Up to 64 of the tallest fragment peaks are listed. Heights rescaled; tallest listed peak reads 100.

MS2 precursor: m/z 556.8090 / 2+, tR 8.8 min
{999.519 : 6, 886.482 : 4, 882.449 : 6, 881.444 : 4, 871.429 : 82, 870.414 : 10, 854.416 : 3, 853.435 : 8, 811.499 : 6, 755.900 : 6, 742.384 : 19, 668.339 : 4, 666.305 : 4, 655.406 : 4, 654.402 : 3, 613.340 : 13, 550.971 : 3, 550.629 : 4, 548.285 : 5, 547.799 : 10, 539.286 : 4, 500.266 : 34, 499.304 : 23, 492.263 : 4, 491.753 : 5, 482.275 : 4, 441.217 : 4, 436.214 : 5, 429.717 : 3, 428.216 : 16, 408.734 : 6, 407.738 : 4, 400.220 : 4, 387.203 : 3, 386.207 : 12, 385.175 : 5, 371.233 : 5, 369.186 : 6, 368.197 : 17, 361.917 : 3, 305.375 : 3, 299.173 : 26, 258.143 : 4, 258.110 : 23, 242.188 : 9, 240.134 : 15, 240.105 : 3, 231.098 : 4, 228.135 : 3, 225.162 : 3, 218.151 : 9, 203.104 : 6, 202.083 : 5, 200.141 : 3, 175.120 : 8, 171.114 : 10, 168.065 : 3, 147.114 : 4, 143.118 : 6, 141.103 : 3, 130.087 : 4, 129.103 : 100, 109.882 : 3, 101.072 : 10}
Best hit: LKEENPQVR, 99%
Modifications: none; Monoisotopic mass: 1111.5986 Da; Precursor error: +4.4 ppm; Matched intensity: 38%; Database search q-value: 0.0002; Protein: Methanogenic corrinoid protein MtbC1 (SAMN02745219_02120, A0A1M6HVG3); Neutral mass: 1111.603 Da
Fragment annotation:
101.072 imm(Q)
175.120 y_1
225.162 b_2-NH3
242.188 b_2
371.233 b_3
436.214 y_7++
482.275 y_4-NH3
491.753 y_8-NH3++
499.304 y_4
500.266 b_4
547.799 prec-H2O++
548.285 prec-NH3++
613.340 y_5
742.384 y_6
854.416 y_7-NH3
871.429 y_7
999.519 y_8

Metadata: Sample source (organism): Desulfofundulus sp. TPOSR. Experimental condition: strain: TPOSR (DSM 110707); genome: GCF_011393055.1; material: cells; treatment: lactate (20 mM) as electron donor; time: mid-exponential phase. The digesting enzyme was trypsin. Peptides were fragmented with HCD and the spectra were recorded on Orbitrap Exploris 480.